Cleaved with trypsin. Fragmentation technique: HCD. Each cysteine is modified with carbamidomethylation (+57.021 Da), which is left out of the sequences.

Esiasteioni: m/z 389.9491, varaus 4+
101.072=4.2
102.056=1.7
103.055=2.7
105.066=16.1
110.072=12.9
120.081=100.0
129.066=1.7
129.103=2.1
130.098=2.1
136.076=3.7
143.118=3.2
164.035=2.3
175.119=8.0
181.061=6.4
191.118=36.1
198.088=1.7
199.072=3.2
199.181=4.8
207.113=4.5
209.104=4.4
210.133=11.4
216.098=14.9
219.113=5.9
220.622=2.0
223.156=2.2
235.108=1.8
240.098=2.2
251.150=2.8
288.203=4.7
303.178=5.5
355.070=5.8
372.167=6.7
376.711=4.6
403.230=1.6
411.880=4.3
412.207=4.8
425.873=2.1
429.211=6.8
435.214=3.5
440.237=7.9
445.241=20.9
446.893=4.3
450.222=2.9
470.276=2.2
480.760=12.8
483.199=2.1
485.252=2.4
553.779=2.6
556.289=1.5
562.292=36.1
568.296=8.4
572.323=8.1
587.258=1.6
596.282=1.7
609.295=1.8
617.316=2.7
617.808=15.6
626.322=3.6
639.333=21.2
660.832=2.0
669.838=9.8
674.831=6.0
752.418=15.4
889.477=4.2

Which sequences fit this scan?
AFSQYAHLAQHQR
Estimated probability: 99%

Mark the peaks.
101.072: Imm-Q
110.072: Imm-H
120.081: Imm-F
136.076: Imm-Y
175.119: y1
191.118: a2
198.088: SQ-H2O internal
207.113: FS-CO internal
209.104: AH internal
216.098: SQ internal
219.113: b2
220.622: y3(2+)
223.156: HL-CO internal
235.108: FS internal
251.150: HL internal
303.178: y2
372.167: YAH internal
376.711: y6(2+)
440.237: y3
445.241: y7(2+)
446.893: y11(3+)
480.760: y8(2+)
485.252: YAHL internal
553.779: y9-NH3(2+)
562.292: y9(2+)
568.296: y4
617.808: y10-NH3(2+)
626.322: y10(2+)
639.333: y5
660.832: y11-H2O(2+)
669.838: y11(2+)
752.418: y6
889.477: y7

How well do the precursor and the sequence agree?
Theoretical m/z 389.9484; mass error +1.9 ppm.